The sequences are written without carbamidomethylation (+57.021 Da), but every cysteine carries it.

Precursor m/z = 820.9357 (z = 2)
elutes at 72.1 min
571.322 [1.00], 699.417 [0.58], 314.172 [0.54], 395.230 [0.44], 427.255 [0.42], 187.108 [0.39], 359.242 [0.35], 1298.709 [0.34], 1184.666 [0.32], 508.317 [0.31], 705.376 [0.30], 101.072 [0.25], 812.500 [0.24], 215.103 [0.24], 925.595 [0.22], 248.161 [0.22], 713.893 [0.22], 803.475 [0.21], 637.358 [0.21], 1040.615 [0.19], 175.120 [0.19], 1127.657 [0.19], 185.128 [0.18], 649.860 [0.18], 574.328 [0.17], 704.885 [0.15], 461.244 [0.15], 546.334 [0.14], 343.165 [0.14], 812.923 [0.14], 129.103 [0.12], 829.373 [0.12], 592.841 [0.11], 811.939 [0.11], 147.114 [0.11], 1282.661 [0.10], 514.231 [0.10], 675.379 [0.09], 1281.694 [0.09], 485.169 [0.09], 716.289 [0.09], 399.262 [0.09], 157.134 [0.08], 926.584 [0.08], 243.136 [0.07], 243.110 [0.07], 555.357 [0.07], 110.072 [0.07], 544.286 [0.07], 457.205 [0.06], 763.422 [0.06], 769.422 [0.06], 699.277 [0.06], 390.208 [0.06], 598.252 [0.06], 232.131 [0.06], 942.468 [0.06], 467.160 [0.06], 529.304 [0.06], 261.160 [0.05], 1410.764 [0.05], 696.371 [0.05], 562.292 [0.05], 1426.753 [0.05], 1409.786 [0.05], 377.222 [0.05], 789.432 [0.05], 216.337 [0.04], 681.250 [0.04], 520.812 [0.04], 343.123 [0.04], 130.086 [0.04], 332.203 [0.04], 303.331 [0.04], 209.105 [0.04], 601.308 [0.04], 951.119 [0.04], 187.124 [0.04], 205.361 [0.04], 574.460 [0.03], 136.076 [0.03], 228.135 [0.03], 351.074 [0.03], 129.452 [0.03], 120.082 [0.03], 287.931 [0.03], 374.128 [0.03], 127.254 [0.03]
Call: DVQNGSDLIKPDAIR [99%]
Mods: none; Theoretical neutral mass: 1639.8529 Da; Intensity explained: 56%
Annotation: y1+ (175.12), y3+ (359.24), y5+ (571.32), y6+ (699.42), y7+ (812.50), y8+ (925.60), y9+ (1040.62), y9++ (520.81), y10+ (1127.66), y11+ (1184.67), y11++ (592.84), y12+ (1298.71), y12++ (649.86), y13+ (1426.75), y13++ (713.89), y14++ (763.42), b2+ (215.10), b3+ (343.17), b4+ (457.21), b5+ (514.23), b7+ (716.29), b8+ (829.37), b9+ (942.47), y12-NH3+ (1281.69), y13-H2O++ (704.89), y13-NH3++ (705.38), a2+ (187.11), p-H2O++ (811.94), int. AI-CO (157.13), int. AI (185.13), int. VQ (228.14), int. QN (243.11), Q immonium (101.07)

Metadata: Enzyme: trypsin. Peptide fragmentation: HCD.